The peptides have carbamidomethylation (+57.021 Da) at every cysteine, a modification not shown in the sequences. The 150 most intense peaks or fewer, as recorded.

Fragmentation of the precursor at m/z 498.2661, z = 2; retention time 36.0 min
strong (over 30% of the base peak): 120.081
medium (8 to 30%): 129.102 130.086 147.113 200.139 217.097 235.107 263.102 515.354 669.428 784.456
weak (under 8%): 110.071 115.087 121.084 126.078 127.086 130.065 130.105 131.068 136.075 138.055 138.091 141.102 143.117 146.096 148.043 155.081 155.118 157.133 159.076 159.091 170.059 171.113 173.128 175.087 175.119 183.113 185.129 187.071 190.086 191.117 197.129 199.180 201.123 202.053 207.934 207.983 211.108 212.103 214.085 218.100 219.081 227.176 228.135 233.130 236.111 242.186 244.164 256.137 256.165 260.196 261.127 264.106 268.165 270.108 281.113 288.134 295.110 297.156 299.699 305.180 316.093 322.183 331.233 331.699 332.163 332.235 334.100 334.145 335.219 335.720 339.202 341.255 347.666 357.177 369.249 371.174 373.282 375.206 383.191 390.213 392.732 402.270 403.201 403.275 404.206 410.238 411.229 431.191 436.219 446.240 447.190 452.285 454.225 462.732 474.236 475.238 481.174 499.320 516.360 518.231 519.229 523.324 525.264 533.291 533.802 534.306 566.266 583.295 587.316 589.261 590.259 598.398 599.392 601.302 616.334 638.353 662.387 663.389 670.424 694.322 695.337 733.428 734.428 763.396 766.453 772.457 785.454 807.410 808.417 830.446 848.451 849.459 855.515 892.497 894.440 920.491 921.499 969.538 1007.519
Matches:
#1 FDAM(+15.99)LAALK: very high, 99%
Chemical formula: C45H74N10O13S
Theoretical neutral mass: 994.5158 Da
Intensity explained: 60%
Order not shown by the fragments: none
What each peak is:
- 120.08: imm. F
- 147.11: y1
- 263.10: b2
- 235.11: a2
- 669.43: y7-CH4SO
- 130.09: y1-NH3
- 129.10: y1-H2O
- 784.46: y8-CH4SO
- 515.35: y5
- 331.23: y3
- 402.27: y4
- 733.43: y7
- 121.08: imm. F 13C
- 260.20: y2
- 848.45: y8
- 256.17: internal LAA
- 332.16: internal AM(+15.99)L
- 785.45: y8-CH4SO 13C
- 403.20: internal AM(+15.99)LA
- 219.08: internal AM(+15.99)
- 662.39: y6
- 849.46: y8 13C
- 236.11: a2 13C
- 734.43: y7 13C
- 261.13: internal M(+15.99)L
- 242.19: y2-H2O
- 264.11: b2 13C
- 516.36: y5 13C
- 157.13: internal LA-CO
- 403.28: y4 13C
- 185.13: internal LA
- 447.19: internal DAM(+15.99)L
- 332.24: y3 13C
- 299.70: y6-CH4SO++
- 187.07: internal DA
- 663.39: y6 13C
- 159.08: internal DA-CO
- 481.17: b4
- 830.45: y8-H2O
- 130.11: y1-H2O 13C
- 331.70: y6++
- 233.13: internal M(+15.99)L-CO
- 369.25: internal LAAL

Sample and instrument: Digestion of the proteins employed trypsin. Precursors were fragmented using HCD; instrument: Q Exactive.